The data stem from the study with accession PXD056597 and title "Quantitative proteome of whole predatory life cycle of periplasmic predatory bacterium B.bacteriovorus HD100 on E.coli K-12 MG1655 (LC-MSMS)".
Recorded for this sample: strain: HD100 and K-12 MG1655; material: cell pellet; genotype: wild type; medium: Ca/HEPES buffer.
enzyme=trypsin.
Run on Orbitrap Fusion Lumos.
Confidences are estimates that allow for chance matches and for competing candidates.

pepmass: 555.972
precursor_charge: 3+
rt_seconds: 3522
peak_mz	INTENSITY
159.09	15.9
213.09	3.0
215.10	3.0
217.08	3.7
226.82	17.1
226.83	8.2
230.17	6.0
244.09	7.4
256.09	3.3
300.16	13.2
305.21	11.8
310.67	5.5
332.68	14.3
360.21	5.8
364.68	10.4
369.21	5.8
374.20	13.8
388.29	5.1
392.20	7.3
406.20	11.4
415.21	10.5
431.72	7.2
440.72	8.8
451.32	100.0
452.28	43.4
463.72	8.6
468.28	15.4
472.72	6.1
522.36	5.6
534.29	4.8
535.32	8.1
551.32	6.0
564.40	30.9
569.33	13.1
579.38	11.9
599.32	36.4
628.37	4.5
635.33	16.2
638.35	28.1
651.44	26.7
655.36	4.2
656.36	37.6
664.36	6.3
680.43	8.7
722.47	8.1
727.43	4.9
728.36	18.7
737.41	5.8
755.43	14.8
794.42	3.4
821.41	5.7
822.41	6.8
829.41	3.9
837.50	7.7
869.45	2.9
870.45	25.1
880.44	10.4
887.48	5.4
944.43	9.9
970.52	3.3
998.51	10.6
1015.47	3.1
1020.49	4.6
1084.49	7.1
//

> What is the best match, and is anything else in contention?
- (+304.21)-FM(+15.99)ETDASLK(+304.21) [0.99]

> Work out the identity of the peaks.
whole tag: 305.21
y1: 451.32
b1: 452.28
b2-CH4SO: 535.32
y2: 564.40
b2: 599.32
y3: 651.44
b3-CH4SO: 664.36
y4: 722.47
b3: 728.36
b4: 829.41
y5: 837.50
b5-CH4SO: 880.44
b5: 944.43
b6: 1015.47
b7-H2O: 1084.49
Another precursor seems to contribute: (+304.21)-DNTWYTGAK(+304.21) (3+, m/z 555.30): y2 522.36, b2 534.29, y3 579.38, b3 635.33, y4 680.43, b4 821.41